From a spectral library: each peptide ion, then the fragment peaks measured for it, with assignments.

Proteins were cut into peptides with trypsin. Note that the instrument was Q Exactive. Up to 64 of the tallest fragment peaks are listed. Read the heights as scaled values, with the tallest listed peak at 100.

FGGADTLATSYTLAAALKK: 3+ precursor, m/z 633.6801
101.070|5% "GA-CO internal";
103.055|5%;
120.081|100% "imm. F";
129.066|3% "GA internal";
129.102|27% "y1-H2O";
130.086|4% "y1-NH3";
136.076|34% "imm. Y";
141.066|3%;
143.082|2% "AA internal";
147.113|5% "y1";
157.134|5% "LA-CO internal";
171.077|2%;
175.119|2%;
177.103|13% "a2";
185.129|6% "LA internal";
186.088|5% "GGA internal";
187.144|9% "TL-CO internal";
197.129|2% "TL-H2O internal";
199.072|2% "DT-H2O internal";
200.140|2%;
205.097|15% "b2";
214.119|6% "AAA internal";
215.140|5% "TL internal";
216.097|4%;
217.082|2% "DT internal";
223.108|4%;
237.123|2%;
242.187|5% "LK internal";
244.094|3% "GAD internal";
256.165|3% "LAA internal";
262.119|12% "b3";
275.208|10% "y2";
286.177|4% "TLA internal";
299.172|5%;
301.114|7% "GGAD internal";
305.161|3%;
312.156|6%;
327.131|2%;
327.202|5% "LAAA internal";
334.140|2%;
345.142|3% "GADT internal";
384.151|2%;
388.294|4% "y3";
402.165|4%;
410.239|2%;
428.251|2%;
448.183|3% "b5";
452.216|2%;
459.329|6% "y4";
530.367|10% "y5";
549.230|2% "b6";
591.309|11%;
601.402|11% "y6";
644.303|2% "b7-H2O";
662.319|5% "b7";
704.396|9%;
714.486|9% "y7";
815.537|12% "y8";
978.595|7% "y9";
1065.632|5% "y10";
1066.650|4%;
1166.683|9% "y11";
1219.703|3% "y12-H2O";
1237.716|9% "y12"
ID confidence: almost certain

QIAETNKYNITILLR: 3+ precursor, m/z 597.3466
101.072|13% "a1";
102.056|18% "imm. E";
110.072|57%;
120.081|45%;
129.066|41%;
129.103|100%;
130.086|15%;
136.076|65% "imm. Y";
143.118|21%;
147.113|29%;
157.134|18%;
158.093|16% "y1-NH3";
169.134|29%;
171.113|12%;
173.093|15%;
175.120|73% "y1";
183.114|7%;
187.145|14%;
196.145|35%;
197.129|48%;
199.181|25%;
200.140|9%;
201.087|24%;
201.124|7%;
207.113|18%;
214.156|39% "a2";
215.140|18%;
218.151|7%;
226.119|28%;
227.176|7%;
233.131|43%;
235.109|10%;
249.098|7%;
261.127|26%;
262.118|9%;
278.112|6%;
288.204|7% "y2";
311.173|8% "NIT-H2O internal";
327.168|7%;
329.183|7% "NIT internal";
349.154|8%;
401.289|10% "y3";
484.264|7%;
507.264|10%;
514.369|13% "y4";
535.276|27%;
537.278|7%;
613.304|21%;
615.423|81% "y5";
652.340|8%;
653.332|9%;
712.373|19%;
728.503|19% "y6";
781.395|9%;
782.377|8%;
842.547|40% "y7";
875.430|15%;
885.465|9%;
972.484|39%;
1005.615|40% "y8";
1006.606|20%;
1069.541|39%;
1293.664|9%;
1405.960|8%
ID confidence: almost certain